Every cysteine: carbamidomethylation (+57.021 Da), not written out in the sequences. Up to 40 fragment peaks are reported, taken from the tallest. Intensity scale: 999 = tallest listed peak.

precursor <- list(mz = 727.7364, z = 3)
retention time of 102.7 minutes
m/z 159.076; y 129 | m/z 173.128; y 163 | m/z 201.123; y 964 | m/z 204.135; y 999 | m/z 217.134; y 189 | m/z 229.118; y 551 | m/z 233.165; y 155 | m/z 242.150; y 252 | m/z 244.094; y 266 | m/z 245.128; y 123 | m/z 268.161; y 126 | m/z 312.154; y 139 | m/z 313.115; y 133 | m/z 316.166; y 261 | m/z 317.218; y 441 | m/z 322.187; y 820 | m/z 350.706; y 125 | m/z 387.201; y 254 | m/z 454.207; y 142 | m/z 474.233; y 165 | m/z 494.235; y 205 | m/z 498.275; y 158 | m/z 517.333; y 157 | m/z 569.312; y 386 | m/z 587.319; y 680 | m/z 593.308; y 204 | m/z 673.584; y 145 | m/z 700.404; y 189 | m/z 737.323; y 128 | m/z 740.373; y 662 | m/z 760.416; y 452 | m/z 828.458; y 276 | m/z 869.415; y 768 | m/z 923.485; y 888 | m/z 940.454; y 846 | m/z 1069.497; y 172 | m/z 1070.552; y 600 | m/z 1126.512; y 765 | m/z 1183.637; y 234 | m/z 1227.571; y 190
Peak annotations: 204.135 -> y(2) | 268.161 -> b(3) | 316.166 -> PFA internal | 317.218 -> y(3) | 387.201 -> PFAA internal | 474.233 -> PFAAS internal | 517.333 -> y(5) | 587.319 -> PFAASL internal | 760.416 -> y(7) | 923.485 -> y(8) | 1070.552 -> y(9) | 1183.637 -> y(10)
Candidate: GLPFAASLIQLFYNESIIGK
Confidence: 90%
Molecular formula: C104H161N23O28
Monoisotopic mass: 2180.1881 Da
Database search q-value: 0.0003
Protein: Aldehyde dehydrogenase (PHATRDRAFT_20445, B7FZZ1)
Residues the ladder does not order: G1-P3, F4-Q10, N14-E15, S16-I17, G19-K20

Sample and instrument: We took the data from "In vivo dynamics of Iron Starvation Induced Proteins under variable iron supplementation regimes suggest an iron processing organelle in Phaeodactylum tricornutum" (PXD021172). Origin (species): Phaeodactylum tricornutum. The sample: material: cells. The digestion used trypsin. MS/MS acquired on Q Exactive Plus.